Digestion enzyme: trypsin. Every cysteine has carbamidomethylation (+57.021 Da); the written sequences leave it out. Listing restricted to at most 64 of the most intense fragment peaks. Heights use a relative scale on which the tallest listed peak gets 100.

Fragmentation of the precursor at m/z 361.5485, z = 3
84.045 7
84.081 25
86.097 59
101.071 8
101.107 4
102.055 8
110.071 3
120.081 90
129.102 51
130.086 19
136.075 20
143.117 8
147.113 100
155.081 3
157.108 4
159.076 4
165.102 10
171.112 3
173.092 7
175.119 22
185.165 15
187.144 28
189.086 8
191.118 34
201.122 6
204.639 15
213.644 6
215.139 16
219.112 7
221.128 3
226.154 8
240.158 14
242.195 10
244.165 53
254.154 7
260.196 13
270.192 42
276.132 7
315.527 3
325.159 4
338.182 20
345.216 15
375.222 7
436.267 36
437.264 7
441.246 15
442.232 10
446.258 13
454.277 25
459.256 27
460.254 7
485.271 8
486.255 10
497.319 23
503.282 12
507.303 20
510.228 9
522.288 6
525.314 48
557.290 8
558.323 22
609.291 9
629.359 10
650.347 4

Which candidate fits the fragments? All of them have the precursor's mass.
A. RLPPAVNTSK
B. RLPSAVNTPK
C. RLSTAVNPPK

The answer is B.

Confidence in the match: 99%
Ions assigned: 147.113 (y1+), 86.097 (imm. L/I), 244.165 (y2+), 129.102 (y1-H2O+), 525.314 (b5+), 270.192 (b2+), 436.267 (b4-H2O+), 459.256 (y4+), 84.081 (imm. K-NH3), 454.277 (b4+), 497.319 (a5+), 558.323 (y5+), 175.119 (b3-H2O++), 507.303 (b5-H2O+), 130.086 (y1-NH3+), 441.246 (y4-H2O+), 345.216 (y3+), 442.232 (y4-NH3+), 629.359 (y6+), 242.195 (a2+), 143.117 (internal AV-CO), 226.154 (y2-H2O+), 254.154 (b5-H2O++), 460.254 (b9-NH3++), 101.107 (imm. K), 159.076 (internal SA), 221.128 (y4-H2O++), 171.112 (internal AV)